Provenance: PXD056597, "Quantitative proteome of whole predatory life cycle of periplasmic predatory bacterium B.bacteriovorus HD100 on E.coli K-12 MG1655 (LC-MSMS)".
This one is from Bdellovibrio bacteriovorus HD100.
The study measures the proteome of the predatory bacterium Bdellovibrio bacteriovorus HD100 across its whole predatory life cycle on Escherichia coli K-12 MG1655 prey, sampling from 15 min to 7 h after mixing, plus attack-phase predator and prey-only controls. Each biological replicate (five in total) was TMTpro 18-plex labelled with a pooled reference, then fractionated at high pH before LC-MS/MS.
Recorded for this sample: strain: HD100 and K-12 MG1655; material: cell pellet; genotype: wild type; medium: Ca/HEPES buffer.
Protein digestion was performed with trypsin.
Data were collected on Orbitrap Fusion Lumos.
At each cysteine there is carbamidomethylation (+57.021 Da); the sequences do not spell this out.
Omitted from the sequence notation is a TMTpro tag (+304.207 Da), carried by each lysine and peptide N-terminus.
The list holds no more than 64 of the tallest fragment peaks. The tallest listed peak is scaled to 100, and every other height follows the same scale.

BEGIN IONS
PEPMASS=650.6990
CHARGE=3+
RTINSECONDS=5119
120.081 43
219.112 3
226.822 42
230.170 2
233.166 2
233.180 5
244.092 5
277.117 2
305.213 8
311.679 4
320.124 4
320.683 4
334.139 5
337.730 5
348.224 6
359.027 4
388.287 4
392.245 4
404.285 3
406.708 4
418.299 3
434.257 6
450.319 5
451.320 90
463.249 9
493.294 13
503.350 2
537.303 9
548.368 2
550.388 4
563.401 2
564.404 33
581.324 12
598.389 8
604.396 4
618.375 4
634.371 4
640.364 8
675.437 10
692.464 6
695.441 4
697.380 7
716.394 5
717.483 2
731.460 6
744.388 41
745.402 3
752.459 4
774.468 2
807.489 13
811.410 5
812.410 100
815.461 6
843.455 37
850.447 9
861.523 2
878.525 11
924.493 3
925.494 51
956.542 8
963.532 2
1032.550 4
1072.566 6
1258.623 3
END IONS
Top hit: STFGDLFADQLK (prob. 99%)
Modified residues: only the fixed ones | Calculated mass: 1949.0755 Da | Backbone bonds with an ion: 11 of 11 | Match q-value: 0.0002 | Source protein: Small ribosomal subunit protein bS1 (rpsA, Q6MP05) | Protein's organism: Bdellovibrio bacteriovorus | Precursor neutral mass: 1949.075 Da | Order not fixed by the main ion series: none
What each peak is: Imm-F 120.081; int(FA) 219.112; int(DQ) 244.092; intact tag 305.213; int(FGD) 320.124; int(FAD) 334.139; b1 392.245; y1 451.320; b2 493.294; y2 564.404; b3 640.364; y3-NH3 675.437; y3 692.464; b4 697.380; y4 807.489; b5 812.410; y5 878.525; b6 925.494; b7 1072.566; b9 1258.623